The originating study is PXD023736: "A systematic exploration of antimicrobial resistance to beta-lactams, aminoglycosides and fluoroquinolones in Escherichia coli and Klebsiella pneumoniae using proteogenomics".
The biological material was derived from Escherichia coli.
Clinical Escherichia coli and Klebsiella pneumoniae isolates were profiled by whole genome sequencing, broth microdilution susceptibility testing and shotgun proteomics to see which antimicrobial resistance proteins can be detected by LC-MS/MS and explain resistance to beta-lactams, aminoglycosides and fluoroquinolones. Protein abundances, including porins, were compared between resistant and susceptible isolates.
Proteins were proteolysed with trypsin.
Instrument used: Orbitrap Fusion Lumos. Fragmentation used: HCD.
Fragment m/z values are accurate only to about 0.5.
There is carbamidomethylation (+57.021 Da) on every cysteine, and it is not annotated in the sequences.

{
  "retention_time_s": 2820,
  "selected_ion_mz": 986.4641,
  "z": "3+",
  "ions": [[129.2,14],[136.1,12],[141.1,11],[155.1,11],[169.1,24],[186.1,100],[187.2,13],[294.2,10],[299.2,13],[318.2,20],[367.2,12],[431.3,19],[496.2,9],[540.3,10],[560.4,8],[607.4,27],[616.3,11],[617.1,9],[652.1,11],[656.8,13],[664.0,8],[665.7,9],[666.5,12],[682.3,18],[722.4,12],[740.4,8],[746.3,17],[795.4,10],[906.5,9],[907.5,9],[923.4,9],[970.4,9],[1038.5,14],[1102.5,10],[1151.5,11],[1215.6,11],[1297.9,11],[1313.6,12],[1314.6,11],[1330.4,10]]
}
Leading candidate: ANLPGYLGN(+0.98)CHSSGTVILDQLGEEHM(+15.99)K 60%; else ANLPGYLGNCHSSGTVILDQLGEEHM(+15.99)K as its M+1 isotope 20%
Measured neutral mass: 2956.370 Da
What each peak is for the leading candidate: 186.1 [b2], 169.1 [b2-NH3], 431.3 [y3], 746.3 [y6], 129.2 [y1-H2O], 299.2 [b3], 136.1 [Y immonium], 616.3 [b6], 1215.6 [y10], 1330.4 [y24++], 1102.5 [y9], 294.2 [y2], 970.4 [y8-NH3], 560.4 [y4]